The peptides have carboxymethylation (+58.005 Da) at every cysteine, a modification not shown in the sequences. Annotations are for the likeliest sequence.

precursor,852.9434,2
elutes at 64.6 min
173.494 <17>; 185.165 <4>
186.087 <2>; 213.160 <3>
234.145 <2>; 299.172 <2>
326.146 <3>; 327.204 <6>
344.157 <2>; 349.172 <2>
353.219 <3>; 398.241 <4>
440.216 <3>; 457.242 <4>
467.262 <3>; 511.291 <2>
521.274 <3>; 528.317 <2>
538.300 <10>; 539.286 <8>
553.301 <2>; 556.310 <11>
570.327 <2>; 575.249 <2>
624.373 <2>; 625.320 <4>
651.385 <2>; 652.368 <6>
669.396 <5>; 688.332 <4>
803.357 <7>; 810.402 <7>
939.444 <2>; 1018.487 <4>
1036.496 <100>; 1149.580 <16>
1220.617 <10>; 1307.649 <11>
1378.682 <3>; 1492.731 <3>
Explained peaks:
234.145,y2
349.172,y3
625.320,y5
810.402,y7
939.444,y8
1036.496,y9
1149.580,y10
1220.617,y11
1307.649,y12
1378.682,y13
1492.731,y14
213.160,b2
327.204,b3
398.241,b4
556.310,b6
669.396,b7
1018.487,y9-H2O
467.262,b5-H2O
538.300,b6-H2O
539.286,b6-NH3
651.385,b7-H2O
652.368,b7-NH3
185.165,a2
528.317,a6
186.087,internal NA
299.172,internal LNA
344.157,internal NASA
575.249,internal PEGQY
688.332,internal PEGQYI
Shortlist:
* VLNASAIPEGQYIDSK (0.99)
Mods: none; Calculated monoisotopic mass: 1703.8730 Da; Precursor mass error: -0.5 ppm; Matched intensity: 83%; Bonds covered: 11 of 15; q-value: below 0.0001; Precursor neutral mass: 1703.872 Da; Residues whose order the peaks leave open: V1-L2, G10-Q11, Y12-I13, S15-K16

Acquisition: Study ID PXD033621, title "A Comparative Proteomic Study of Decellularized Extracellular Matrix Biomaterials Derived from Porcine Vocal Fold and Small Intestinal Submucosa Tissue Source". Species sampled: Sus scrofa. Recorded for this sample: material: vocal fold; treatment: native (not decellularized). Proteolysis was carried out with trypsin. The spectra were recorded on Orbitrap Fusion.